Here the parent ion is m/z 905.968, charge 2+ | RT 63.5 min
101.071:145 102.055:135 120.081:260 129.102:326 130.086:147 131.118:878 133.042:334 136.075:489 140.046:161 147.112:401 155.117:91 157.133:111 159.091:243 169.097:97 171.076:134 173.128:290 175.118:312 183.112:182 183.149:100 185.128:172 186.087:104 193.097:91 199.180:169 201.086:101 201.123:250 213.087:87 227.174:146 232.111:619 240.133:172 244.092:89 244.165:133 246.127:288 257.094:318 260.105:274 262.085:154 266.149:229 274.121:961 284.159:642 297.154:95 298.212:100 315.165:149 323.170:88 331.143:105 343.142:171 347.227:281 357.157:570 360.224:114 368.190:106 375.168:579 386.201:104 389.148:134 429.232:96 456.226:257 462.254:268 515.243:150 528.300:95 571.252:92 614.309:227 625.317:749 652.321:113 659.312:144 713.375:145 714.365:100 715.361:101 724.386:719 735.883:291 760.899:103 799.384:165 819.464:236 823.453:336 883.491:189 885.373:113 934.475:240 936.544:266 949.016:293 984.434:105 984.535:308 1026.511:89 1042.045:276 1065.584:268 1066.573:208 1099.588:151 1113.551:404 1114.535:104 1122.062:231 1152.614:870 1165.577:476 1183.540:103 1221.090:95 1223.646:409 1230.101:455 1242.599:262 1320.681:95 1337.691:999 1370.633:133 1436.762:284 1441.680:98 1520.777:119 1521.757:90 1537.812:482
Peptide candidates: {"LC[+57.0215]TVNASELVVYDSIK": 0.99}
Molecular formula: C79H131N19O27S | Calculated monoisotopic mass: 1809.9183 Da | Intensity explained: 50% | Bonds covered: 13 of 15 | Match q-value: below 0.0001 | Measured neutral mass: 1809.921 Da | Stretches of unproven order: L1-C2, S14-I15
Fragment annotation: 147.112 (y1), 347.227 (y3), 462.254 (y4), 625.317 (y5), 724.386 (y6), 823.453 (y7), 936.544 (y8), 1065.584 (y9), 1152.614 (y10), 1223.646 (y11), 1337.691 (y12), 1436.762 (y13), 1537.812 (y14), 274.121 (b2), 375.168 (b3), 659.312 (b6), 129.102 (y1-H2O), 130.086 (y1-NH3), 1320.681 (y12-NH3), 1520.777 (y14-NH3), 760.899 (y14-NH3++), 357.157 (b3-H2O), 456.226 (b4-H2O), 571.252 (b5-NH3), 246.127 (a2), 173.128 (int. TV-CO), 183.112 (int. TV-H2O), 186.087 (int. NA), 201.123 (int. TV), 262.085 (int. C[+57.0215]T), 297.154 (int. TVN-H2O), 315.165 (int. TVN), 386.201 (int. TVNA), 429.232 (int. SELV), 102.055 (immonium E), 133.042 (immonium C(cam)), 136.075 (immonium Y)

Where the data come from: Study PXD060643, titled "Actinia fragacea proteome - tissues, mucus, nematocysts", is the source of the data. The sample originates from Actinia fragacea. Digestion protease: trypsin. The instrument in this experiment was Q Exactive HF.